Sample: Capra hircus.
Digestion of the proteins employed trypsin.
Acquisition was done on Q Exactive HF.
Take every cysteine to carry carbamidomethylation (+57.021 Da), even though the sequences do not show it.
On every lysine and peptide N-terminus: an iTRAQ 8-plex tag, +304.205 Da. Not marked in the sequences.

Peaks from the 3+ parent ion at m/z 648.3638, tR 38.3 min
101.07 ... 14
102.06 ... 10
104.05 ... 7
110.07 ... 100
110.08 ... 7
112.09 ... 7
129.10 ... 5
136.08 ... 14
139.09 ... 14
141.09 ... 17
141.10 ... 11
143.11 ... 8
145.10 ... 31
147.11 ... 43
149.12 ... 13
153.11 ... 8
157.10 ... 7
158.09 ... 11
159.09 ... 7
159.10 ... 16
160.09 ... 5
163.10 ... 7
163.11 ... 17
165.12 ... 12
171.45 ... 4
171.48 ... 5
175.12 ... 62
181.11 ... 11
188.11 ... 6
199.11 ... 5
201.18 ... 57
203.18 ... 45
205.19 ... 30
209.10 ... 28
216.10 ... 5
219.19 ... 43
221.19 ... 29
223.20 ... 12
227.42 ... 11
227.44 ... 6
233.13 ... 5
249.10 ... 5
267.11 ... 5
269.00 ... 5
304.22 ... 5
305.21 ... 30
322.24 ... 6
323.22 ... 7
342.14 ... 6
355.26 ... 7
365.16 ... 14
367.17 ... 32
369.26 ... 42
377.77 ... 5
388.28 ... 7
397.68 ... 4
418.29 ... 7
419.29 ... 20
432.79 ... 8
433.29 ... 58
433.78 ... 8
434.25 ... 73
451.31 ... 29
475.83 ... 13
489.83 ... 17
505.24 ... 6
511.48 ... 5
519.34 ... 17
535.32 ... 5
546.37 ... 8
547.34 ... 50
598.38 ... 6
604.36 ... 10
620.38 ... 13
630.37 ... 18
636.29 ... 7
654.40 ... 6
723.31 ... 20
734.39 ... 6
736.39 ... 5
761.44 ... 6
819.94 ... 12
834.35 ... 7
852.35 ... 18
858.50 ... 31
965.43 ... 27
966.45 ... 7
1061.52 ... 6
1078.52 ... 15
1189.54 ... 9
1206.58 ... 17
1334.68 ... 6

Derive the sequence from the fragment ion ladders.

With a charge of 3+, the precursor at m/z 648.3638 amounts to 1942.070 Da as a neutral molecule.

With water plus a proton (19.018) as the starting point, the y ladder from the C-terminus reads:
y1 175.12: +156.10 = R
y 505.24: +330.12 = a gap that this step does not resolve
y 636.29: +131.05 = M
y 723.31: +87.02 = S
y 852.35: +129.04 = E
y 965.43: +113.08 = L/I
y 1078.52: +113.09 = L/I
y 1206.58: +128.06 = Q
From: last y ion; to: whole peptide (MH+); difference: 736.50 = K(+304.21) with the terminal +304.21

Reading, N- to C-terminus: KQLLESM<330.12>R (unresolved stretches are given as masses). L = Leu or Ile.

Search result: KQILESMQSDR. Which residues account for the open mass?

Gap 330.12 -> QSD (330.118)
The whole peptide comes to 1942.077 Da, against 1942.070 measured.

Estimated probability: 99%
Assignments: 101.07 = immonium Q, 102.06 = immonium E, 104.05 = immonium M, 112.09 = immonium R-NH3, 158.09 = y1-NH3+, 175.12 = y1+, 305.21 = whole tag, 369.26 = b1++, 433.29 = b2++, 489.83 = b3++, 505.24 = y4+, 546.37 = b4++, 636.29 = y5+, 723.31 = y6+, 834.35 = y7-H2O+, 852.35 = y7+, 965.43 = y8+, 1078.52 = y9+, 1189.54 = y10-NH3+, 1206.58 = y10+